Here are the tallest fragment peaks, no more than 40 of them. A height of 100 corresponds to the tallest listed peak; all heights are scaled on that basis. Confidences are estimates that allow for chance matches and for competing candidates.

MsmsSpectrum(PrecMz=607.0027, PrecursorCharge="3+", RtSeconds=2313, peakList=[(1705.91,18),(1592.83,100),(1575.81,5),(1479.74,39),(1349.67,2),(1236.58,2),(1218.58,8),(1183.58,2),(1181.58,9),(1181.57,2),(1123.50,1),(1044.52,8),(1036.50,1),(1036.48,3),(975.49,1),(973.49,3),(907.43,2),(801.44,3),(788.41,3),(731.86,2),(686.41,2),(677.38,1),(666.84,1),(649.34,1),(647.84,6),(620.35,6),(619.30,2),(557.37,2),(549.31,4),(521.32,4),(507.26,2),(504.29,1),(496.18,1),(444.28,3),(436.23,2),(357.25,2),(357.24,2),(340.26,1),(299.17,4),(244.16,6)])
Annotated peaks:
y15: 1592.83
y14: 1479.74
y16: 1705.91
y11: 1181.58
y10: 1044.52
y2: 244.16
y12^2: 647.84
b15: 1575.81
internal-LGQ: 299.17
y9: 973.49
y7: 801.44
y4: 444.28
b15^2: 788.41
y3: 357.25
internal-GQLH: 436.23
y5: 557.37
y14-NH3^2: 731.86
y6: 686.41
b3: 340.26
Matches:
- LILGQLHAGDDEISLPK (99%)
Formula: C81H135N21O26; Precursor mass error: -1.3 ppm; Backbone bonds with an ion: 13 of 16; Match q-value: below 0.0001; Source protein: ABC transporter ATP-binding protein (CCNA_01769, A0A0H3C913); Location: 46-62; Organism: Caulobacter vibrioides; Residues whose order the peaks leave open: G4-Q5, G9-D10, P16-K17

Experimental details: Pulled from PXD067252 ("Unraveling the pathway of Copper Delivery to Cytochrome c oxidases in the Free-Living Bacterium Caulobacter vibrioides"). Sampled organism(s): Caulobacter vibrioides NA1000. Recorded for this sample: strain: NA1000; material: whole cells. Protease used: trypsin. Source instrument: timsTOF Pro.